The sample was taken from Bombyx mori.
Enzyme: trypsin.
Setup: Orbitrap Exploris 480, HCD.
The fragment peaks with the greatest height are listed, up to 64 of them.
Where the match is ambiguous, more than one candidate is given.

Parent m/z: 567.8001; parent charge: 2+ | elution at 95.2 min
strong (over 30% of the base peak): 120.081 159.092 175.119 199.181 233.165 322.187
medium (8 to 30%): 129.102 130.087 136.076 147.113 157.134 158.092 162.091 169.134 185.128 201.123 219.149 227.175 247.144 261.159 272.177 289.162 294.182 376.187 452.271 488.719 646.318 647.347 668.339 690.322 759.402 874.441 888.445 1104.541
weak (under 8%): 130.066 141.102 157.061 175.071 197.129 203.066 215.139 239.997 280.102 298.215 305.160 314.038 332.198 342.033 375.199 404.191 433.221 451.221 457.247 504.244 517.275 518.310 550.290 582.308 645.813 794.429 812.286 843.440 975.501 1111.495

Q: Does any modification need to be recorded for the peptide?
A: None to report.

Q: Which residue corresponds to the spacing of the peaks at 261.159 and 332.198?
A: Spacing 71.039 -> alanine (A), residue mass 71.037.

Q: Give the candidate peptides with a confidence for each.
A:
  FIALWENNK (99%)

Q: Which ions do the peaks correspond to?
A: immonium F 120.08 | immonium W 159.09 | a2 233.17 | y1-H2O 129.10 | b2 261.16 | y1 147.11 | b7 874.44 | y5 690.32 | y1-NH3 130.09 | b3 332.20 | y3 375.20 | IAL internal 298.22 | y4 504.24

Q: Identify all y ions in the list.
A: y1, y3, y4 and y5.

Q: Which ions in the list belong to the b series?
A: b2, b3 and b7.